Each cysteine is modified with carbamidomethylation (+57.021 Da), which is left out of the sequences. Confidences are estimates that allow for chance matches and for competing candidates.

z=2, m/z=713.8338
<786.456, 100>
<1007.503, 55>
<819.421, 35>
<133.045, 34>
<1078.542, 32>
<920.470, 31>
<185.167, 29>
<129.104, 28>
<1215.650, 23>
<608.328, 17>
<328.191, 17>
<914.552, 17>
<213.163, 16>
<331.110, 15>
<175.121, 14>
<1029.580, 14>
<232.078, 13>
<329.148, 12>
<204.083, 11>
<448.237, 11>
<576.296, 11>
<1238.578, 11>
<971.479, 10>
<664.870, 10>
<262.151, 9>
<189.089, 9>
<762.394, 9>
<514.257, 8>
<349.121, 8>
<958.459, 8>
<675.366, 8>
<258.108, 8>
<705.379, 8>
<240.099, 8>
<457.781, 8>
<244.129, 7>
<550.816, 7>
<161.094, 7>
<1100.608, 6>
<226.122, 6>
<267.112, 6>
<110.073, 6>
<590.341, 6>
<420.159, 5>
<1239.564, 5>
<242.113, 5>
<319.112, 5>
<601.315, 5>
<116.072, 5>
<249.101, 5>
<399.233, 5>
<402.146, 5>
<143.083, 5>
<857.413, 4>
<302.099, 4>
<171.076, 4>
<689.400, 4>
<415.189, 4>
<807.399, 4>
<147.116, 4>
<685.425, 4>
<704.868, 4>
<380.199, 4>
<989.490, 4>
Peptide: STCASTGSVQWSR
Est. probability: 0.99
Modifications: only the fixed ones
Elemental formula: C57H91N19O22S
Cleavages seen: 11 of 12
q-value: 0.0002
Ion assignments:
133.045 → imm(C(cam))
161.094 → a2+
171.076 → b2-H2O+
175.121 → y1+
189.089 → b2+
262.151 → y2+
319.112 → int(CAS)
331.110 → b3-H2O+
349.121 → b3+
402.146 → b4-H2O+
420.159 → b4+
448.237 → y3+
576.296 → y4+
675.366 → y5+
762.394 → y6+
819.421 → y7+
920.470 → y8+
989.490 → y9-H2O+
1007.503 → y9+
1078.542 → y10+
1238.578 → y11+

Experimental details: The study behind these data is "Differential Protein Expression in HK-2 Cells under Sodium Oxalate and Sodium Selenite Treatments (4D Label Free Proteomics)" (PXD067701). Organism of origin: Homo sapiens. Experimental condition: strain: HK-2; material: cells. Cleavage enzyme: trypsin. Mass spectrometer Q Exactive, fragmentation HCD.